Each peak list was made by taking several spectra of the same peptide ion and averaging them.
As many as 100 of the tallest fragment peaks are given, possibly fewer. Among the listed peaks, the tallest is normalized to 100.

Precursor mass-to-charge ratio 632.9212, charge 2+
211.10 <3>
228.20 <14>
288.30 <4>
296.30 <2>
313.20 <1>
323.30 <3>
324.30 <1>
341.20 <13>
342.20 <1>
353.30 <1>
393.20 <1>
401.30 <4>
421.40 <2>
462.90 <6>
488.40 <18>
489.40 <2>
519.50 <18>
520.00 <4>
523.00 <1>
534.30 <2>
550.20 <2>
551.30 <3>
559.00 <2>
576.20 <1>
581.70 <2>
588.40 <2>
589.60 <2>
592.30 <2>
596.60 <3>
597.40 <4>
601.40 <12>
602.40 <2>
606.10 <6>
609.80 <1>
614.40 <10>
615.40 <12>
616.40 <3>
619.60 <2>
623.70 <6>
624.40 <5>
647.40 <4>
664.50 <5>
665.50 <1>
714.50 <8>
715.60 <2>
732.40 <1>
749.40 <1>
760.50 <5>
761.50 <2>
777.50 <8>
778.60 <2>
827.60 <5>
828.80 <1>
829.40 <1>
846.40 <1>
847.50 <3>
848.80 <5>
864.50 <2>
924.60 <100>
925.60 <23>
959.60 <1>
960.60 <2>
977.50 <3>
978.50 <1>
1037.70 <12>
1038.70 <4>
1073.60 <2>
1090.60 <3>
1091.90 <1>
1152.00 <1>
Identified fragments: 211.10 [b2-NH3]; 228.20 [b2]; 288.30 [y2]; 323.30 [b3-H2O]; 341.20 [b3]; 401.30 [y3]; 462.90 [y8(2+)]; 488.40 [y4]; 489.40 [y4 isotope]; 519.50 [y9(2+)]; 534.30 [b5-NH3]; 551.30 [b5]; 601.40 [y5]; 602.40 [y5 isotope]; 647.40 [b6-NH3]; 664.50 [b6]; 665.50 [b6 isotope]; 714.50 [y6]; 715.60 [y6 isotope]; 760.50 [b7-NH3]; 761.50 [b7-NH3 isotope]; 777.50 [b7]; 778.60 [b7 isotope]; 827.60 [y7]; 847.50 [b8-NH3]; 864.50 [b8]; 924.60 [y8]; 925.60 [y8 isotope]; 960.60 [b9-NH3]; 1037.70 [y9]; 1038.70 [y9 isotope]; 1090.60 [b10]
Possible identities:
1. LNLPIILSLIR	99%
Backbone bonds with an ion: 9 of 10; Species: Schizosaccharomyces pombe; Residues whose order the peaks leave open: L1-N2

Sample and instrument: Organism: Schizosaccharomyces pombe. Ion dissociation was performed by CID. MS2 resolution: low (0.5 m/z tolerance).